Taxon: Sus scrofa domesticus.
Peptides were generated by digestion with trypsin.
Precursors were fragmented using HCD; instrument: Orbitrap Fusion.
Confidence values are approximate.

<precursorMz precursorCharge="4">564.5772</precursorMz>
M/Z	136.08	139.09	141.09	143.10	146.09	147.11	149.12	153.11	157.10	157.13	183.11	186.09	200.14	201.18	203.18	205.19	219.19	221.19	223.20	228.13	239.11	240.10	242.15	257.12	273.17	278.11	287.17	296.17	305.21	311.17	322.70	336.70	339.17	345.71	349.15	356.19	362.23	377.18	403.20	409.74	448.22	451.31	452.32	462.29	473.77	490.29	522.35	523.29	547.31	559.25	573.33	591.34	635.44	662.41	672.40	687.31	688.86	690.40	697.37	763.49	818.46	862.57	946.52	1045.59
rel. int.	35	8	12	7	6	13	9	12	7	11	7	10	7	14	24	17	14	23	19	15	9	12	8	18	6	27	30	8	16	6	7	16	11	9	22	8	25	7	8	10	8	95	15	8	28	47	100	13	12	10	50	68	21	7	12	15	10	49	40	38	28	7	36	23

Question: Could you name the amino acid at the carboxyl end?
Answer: That is lysine (K).

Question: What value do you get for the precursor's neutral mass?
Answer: Multiplying (m/z − 1.00728) by 4 gives a neutral mass of 2254.280 Da.

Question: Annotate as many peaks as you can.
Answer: 451.31 is y1 +K[iTRAQ8plex] | 522.35 is y2 +A | 635.44 is y3 +L | 763.49 is y5 +GA | 862.57 is y6 +V | 362.23 is b1 +[iTRAQ8plex]-G | 490.29 is b2 +Q | 591.34 is b3 +T | 690.40 is b4 +V | 818.46 is b5 +Q | 946.52 is b6 +Q | 1045.59 is b7 +V | 573.33 is b3-H2O | 672.40 is b4-H2O | 462.29 is a2 | 662.41 is a4 | 157.10 is int. VG | 186.09 is int. NA | 200.14 is int. VQ-CO | 228.13 is int. VQ | 242.15 is int. GAL | 257.12 is int. QQ | 278.11 is int. YN | 349.15 is int. YNA | 356.19 is int. VQQ | 448.22 is int. VYNA | 136.08 is immonium Y

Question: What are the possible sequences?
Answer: {"[iTRAQ8plex]-GQTVQQVYNAVGALAK[iTRAQ8plex]": "very strong"}

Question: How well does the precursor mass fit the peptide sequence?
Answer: Expected m/z 564.5796; deviation -4.3 ppm.

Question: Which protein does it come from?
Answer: Myosin-4 (MYH4, Q9TV62), residues 417 to 432 (other genes whose proteins hold it: 5).

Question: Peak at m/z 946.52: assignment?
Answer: m/z 946.52: b6, the first 6 residues (GQTVQQ), charge 1+.

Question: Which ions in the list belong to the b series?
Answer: b1, b2, b3, b4, b5, b6 and b7.